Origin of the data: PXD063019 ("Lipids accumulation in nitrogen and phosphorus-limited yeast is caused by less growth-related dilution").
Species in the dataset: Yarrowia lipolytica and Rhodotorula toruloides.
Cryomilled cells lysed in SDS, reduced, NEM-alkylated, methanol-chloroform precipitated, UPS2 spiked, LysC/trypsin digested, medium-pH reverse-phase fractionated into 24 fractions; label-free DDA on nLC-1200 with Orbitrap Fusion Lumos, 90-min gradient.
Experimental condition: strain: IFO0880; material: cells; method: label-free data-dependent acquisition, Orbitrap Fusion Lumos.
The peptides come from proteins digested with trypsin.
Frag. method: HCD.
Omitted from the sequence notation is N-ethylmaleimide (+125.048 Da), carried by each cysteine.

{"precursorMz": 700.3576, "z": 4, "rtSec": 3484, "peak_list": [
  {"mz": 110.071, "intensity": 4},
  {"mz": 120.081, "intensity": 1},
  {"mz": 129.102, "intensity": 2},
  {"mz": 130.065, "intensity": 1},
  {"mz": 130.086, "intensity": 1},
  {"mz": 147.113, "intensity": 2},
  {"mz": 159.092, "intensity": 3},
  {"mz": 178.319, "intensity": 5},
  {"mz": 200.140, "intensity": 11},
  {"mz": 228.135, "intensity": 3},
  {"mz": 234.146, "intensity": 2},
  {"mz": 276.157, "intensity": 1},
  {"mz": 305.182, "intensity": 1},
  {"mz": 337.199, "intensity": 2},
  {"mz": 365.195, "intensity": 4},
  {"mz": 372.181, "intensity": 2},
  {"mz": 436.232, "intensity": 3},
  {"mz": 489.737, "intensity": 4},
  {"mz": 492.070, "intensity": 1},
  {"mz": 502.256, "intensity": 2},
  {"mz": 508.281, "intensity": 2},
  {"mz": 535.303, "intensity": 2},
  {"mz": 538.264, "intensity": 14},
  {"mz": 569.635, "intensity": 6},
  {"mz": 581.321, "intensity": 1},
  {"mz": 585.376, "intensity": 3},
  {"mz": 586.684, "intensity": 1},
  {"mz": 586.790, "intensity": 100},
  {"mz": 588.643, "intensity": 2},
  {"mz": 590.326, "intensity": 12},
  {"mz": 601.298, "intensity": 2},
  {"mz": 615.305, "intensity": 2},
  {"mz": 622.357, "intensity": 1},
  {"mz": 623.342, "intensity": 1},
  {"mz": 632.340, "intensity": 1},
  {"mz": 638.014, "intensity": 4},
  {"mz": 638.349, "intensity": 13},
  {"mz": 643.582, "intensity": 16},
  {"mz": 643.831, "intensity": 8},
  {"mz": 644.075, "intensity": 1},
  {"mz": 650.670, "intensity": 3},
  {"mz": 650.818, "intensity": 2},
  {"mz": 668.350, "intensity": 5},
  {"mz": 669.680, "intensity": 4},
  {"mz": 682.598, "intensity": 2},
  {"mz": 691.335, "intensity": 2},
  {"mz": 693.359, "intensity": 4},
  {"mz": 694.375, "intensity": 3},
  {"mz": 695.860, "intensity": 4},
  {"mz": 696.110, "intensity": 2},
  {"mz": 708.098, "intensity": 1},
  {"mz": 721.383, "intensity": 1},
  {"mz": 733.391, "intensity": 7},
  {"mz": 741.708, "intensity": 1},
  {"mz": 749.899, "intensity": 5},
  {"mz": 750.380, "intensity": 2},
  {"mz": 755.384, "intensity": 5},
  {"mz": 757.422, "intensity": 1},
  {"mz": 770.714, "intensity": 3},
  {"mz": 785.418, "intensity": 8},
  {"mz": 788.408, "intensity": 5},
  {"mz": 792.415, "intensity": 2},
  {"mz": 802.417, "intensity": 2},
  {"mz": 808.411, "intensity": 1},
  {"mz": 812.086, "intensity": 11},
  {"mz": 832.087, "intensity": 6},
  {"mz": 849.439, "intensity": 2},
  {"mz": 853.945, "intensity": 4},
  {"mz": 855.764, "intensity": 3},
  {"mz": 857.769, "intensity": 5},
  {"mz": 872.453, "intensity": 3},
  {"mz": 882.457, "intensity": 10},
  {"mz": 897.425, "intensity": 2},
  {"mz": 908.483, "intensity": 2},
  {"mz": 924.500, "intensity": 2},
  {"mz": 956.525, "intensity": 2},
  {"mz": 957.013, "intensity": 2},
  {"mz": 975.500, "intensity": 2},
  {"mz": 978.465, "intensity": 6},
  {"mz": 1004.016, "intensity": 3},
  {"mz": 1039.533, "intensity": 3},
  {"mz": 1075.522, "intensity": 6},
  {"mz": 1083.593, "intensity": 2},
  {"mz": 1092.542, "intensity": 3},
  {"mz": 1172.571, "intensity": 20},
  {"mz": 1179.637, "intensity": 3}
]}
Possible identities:
* AGVHAVWAGWGHASENPRLPESLAASK, 99%
Formula: C125H188N38O36; Theoretical neutral mass: 2797.4048 Da; Matched intensity: 43%; Stretches of unproven order: S14-E21
Interpreted peaks: 110.071 immonium H | 129.102 y_1-H2O | 130.086 y_1-NH3 | 147.113 y_1 | 159.092 immonium W | 200.140 a_3 | 228.135 b_3 | 234.146 y_2 | 305.182 y_3 | 337.199 a_4 | 365.195 b_4 | 436.232 b_5 | 535.303 b_6 | 569.635 y_16+++ | 588.643 y_17+++ | 615.305 b_12++ | 643.582 y_24++++ | 643.831 y_24++++ isotope | 650.670 y_18+++ | 650.818 b_13++ | 668.350 y_25++++ | 669.680 y_19+++ | 682.598 y_26++++ | 693.359 y_20+++ | 695.860 parent-H2O++++ | 696.110 parent-NH3++++ | 721.383 b_7 | 741.708 b_21+++ | 749.899 y_14++ | 755.384 y_21+++ | 770.714 b_22+++ | 785.418 y_15++ | 788.408 y_22+++ | 792.415 b_8 | 808.411 b_23+++ | 812.086 y_23+++ | 832.087 b_24+++ | 849.439 b_9 | 853.945 y_16++ | 855.764 b_25+++ | 857.769 y_24+++ | 882.457 y_17++ | 975.500 y_18++ | 1004.016 y_19++ | 1039.533 y_20++ | 1092.542 b_11
Further peaks fit a co-eluting peptide: VSPPLEAPQPPIDGTLHTTK/3 at m/z 700.04, with 623.342 b_6 | 694.375 b_7 | 757.422 y_7 | 872.453 y_8 | 1179.637 y_11